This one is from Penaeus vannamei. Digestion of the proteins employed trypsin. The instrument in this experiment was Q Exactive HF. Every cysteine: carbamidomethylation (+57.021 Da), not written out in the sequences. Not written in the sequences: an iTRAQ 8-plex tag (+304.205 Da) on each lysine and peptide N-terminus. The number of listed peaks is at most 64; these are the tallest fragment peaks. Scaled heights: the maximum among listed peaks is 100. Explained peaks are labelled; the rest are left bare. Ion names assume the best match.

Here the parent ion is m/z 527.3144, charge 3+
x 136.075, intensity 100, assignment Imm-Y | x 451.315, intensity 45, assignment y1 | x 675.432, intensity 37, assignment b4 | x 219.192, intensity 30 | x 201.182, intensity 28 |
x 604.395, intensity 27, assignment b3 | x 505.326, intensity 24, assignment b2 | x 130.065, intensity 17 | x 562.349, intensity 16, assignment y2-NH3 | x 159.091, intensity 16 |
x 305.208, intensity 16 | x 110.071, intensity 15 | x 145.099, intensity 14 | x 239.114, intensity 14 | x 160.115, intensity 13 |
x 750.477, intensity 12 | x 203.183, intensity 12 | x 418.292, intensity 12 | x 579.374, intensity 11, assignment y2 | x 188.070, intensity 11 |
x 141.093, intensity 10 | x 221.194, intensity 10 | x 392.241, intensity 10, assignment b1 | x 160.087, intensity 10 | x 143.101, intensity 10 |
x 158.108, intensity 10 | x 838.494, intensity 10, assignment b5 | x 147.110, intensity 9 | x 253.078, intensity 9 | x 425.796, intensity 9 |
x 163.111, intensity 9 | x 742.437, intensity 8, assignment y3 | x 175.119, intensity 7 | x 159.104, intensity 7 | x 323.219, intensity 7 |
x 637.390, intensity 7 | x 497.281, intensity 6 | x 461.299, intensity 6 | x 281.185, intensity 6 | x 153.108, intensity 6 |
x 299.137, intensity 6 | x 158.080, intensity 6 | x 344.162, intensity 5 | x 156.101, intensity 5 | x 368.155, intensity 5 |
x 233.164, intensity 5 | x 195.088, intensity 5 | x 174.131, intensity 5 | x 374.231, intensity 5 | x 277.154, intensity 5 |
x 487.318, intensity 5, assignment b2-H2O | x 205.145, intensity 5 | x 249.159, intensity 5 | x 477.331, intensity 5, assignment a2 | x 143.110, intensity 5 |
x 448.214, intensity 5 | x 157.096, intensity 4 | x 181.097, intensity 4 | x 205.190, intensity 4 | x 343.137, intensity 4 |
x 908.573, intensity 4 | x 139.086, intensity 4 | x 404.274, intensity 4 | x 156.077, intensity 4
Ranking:
- SLVAYYQK: high, 99%
Mods: only the fixed ones
Error: -1.1 ppm
Share of listed intensity explained: 40%
Backbone bonds with an ion: 7 of 7
Source protein: Small ribosomal subunit protein uS9 (C7M84_022712, A0A3R7PES6)
Protein positions: 145-152